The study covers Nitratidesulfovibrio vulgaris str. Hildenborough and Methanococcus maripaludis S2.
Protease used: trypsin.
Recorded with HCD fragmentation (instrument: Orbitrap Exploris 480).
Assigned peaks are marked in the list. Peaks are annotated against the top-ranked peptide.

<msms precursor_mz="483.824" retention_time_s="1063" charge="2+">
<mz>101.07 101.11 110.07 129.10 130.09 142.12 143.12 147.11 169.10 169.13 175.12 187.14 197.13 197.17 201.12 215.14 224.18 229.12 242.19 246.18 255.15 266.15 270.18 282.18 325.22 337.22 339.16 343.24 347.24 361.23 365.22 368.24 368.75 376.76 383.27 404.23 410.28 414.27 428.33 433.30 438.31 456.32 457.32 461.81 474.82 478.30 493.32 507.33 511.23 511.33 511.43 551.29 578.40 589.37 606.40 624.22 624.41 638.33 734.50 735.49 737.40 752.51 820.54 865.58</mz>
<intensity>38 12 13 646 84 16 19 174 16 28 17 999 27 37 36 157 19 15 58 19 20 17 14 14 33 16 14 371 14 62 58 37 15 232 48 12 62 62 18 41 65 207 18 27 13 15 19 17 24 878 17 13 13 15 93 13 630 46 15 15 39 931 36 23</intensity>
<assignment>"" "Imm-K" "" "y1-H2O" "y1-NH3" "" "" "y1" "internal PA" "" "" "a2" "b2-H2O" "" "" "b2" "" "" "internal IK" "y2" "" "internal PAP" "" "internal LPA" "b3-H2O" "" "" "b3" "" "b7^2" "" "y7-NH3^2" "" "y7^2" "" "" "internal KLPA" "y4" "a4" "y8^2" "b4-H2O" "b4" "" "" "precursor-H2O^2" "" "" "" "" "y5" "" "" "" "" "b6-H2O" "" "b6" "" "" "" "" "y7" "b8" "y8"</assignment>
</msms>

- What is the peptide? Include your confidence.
  TIKLPAPVK
Probability: 99%

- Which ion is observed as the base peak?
  m/z 187.14 is due to a2, that is, the first 2 residues (TI), charge 1+, minus CO.

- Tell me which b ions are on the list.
  b2, b3, b4, b6, b7 and b8.